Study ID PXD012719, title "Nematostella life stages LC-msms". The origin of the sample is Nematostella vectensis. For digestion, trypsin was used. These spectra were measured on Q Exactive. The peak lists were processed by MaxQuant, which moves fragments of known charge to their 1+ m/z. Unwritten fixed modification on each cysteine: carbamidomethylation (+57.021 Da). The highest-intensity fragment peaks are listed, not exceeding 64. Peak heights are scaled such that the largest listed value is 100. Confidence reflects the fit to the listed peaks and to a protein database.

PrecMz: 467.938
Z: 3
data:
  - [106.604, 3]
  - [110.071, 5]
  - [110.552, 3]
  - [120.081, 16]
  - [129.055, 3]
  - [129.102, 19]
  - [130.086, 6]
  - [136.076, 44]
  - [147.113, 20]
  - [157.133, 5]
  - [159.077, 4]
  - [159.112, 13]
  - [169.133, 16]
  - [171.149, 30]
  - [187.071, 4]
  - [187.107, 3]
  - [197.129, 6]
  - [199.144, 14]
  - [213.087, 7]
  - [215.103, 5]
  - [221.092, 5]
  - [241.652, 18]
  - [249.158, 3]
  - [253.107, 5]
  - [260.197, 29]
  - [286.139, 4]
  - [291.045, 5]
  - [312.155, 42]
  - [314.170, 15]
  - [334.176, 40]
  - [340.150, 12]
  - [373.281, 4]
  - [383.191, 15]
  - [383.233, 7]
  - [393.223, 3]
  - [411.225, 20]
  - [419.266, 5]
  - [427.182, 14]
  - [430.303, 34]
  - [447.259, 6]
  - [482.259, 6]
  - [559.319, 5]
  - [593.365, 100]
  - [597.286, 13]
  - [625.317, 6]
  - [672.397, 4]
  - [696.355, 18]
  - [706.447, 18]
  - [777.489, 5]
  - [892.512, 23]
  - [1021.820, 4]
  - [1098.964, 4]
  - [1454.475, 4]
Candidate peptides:
- VVDPVDAIYGIIK (very high, 99%)
Elemental formula: C66H108N14O19; Monoisotopic mass: 1400.7915 Da; Bonds covered: 11 of 12; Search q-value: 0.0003; Organism: Nematostella vectensis; Precursor neutral mass: 1400.792 Da
Fragment assignments: 129.10 y1-H2O | 130.09 y1-NH3 | 136.08 Imm-Y | 147.11 y1 | 159.08 int(DA-CO) | 169.13 int(PV-CO) | 171.15 a2 | 187.07 int(DA) | 187.11 int(VD-CO) | 197.13 int(PV) | 199.14 b2 | 213.09 int(DP) | 215.10 int(VD) | 221.09 int(YG) | 260.20 y2 | 286.14 int(VDA) | 312.16 int(VDP) | 314.17 b3 | 334.18 int(IYG) | 373.28 y3 | 383.19 int(PVDA) | 411.23 b4 | 427.18 int(DPVD) | 430.30 y4 | 447.26 int(IYGI) | 593.37 y5 | 625.32 b6 | 696.36 b7 | 706.45 y6 | 777.49 y7 | 892.51 y8